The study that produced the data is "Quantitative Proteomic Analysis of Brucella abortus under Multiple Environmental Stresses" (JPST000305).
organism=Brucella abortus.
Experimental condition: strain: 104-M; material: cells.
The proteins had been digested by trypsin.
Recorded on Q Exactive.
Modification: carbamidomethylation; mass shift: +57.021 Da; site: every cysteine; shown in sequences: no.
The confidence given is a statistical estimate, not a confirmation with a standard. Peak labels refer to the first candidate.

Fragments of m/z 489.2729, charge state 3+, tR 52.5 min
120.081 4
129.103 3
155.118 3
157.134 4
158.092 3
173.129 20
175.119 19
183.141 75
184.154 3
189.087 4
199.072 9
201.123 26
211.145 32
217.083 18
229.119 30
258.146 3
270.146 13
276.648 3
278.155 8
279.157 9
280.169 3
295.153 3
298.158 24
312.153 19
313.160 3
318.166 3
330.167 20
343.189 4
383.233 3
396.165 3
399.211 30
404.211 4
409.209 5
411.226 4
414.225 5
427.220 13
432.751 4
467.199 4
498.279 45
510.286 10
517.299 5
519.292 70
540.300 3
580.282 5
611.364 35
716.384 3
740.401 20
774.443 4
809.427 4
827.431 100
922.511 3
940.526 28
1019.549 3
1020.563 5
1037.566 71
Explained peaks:
175.119,y1 +R
399.211,y3 +SH
498.279,y4 +V
611.364,y5 +I
740.401,y6 +E
827.431,y7 +S
414.225,y7^2
940.526,y8 +L
519.292,y9^2 +P
229.119,b2 +ID
330.167,b3 +T
158.092,y1-NH3
295.153,y2-NH3
809.427,y7-H2O
922.511,y8-H2O
510.286,y9-H2O^2
312.153,b3-H2O
411.226,b4-H2O
201.123,a2
189.087,internal DT-CO
199.072,internal DT-H2O
211.145,internal PL
217.083,internal DT
427.220,internal PLSE
540.300,internal PLSEI
Likeliest peptide: IDTVPLSEIVSHR (99%)
Mods: none | Calculated mass: 1464.7936 Da | Protein match: Iron compound ABC transporter, periplasmic iron compound-binding protein, hypothetical (BruAb2_0530, Q578I6) | Position in protein: 313-325 | Taxon: Brucella abortus | Residues whose order the peaks leave open: I1-D2, S11-H12
Probable co-eluting peptide: GSHNAILSGILAADK, 3+, precursor 489.60. Ions: b4 396.165, b5 467.199, y5 517.299, b6 580.282, y8 774.443